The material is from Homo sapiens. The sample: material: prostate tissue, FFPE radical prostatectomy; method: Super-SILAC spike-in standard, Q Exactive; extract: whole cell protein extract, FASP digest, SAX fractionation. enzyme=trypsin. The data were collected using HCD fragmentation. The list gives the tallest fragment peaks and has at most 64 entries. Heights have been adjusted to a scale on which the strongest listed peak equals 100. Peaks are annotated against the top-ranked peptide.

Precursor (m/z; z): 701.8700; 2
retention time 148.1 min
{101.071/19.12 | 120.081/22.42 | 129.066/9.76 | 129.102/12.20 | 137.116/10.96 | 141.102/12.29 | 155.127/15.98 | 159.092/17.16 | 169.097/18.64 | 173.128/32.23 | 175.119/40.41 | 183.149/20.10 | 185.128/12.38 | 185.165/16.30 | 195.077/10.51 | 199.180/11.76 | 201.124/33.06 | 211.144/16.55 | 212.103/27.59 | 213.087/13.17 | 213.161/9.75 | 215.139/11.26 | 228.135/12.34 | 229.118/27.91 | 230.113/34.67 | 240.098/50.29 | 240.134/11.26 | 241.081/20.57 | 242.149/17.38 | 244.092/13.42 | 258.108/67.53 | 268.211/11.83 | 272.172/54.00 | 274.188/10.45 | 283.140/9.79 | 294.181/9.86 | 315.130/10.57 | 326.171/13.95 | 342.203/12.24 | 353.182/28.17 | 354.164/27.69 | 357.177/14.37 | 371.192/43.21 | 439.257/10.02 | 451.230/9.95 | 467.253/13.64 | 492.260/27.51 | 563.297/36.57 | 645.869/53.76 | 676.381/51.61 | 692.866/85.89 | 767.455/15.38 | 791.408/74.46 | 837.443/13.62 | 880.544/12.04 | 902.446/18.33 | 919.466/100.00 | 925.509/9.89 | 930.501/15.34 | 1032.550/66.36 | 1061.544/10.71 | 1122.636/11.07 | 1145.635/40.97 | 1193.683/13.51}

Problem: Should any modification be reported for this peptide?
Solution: The answer is no.

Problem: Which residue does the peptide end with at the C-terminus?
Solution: Residue: arginine (R).

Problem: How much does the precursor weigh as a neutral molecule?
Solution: Computed: 1401.725 Da. Method: (m/z − 1.00728) × 2.

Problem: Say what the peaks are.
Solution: y1 (175.12), y2 (274.19), y4 (492.26), y5 (563.30), y6 (676.38), y7 (791.41), y8 (919.47), y9 (1032.55), y10 (1145.64), b2 (258.11), b3 (371.19), y8-NH3 (902.45), y8-H2O^2 (451.23), b2-H2O (240.10), b2-NH3 (241.08), b3-H2O (353.18), b3-NH3 (354.16), b4-NH3 (467.25), a1 (101.07), a2 (230.11), prec-H2O^2 (692.87), internal LA (185.13), internal DL-CO (201.12), internal DL (229.12), internal IQ (242.15), internal QD (244.09), internal IQD (357.18)

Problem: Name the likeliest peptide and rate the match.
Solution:
* QEIIQDLASMVR 0.85
* QEIIQDLAAM[Oxidation]VR 0.15

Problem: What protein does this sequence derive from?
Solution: Protein argonaute-3 (AGO3, Q9H9G7), residues 637 to 648.

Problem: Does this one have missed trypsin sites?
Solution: No site was missed.

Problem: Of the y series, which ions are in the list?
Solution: y1, y2, y4, y5, y6, y7, y8, y9 and y10.

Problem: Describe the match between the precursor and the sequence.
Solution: Theoretical m/z = 701.8716, thus error = -2.2 ppm.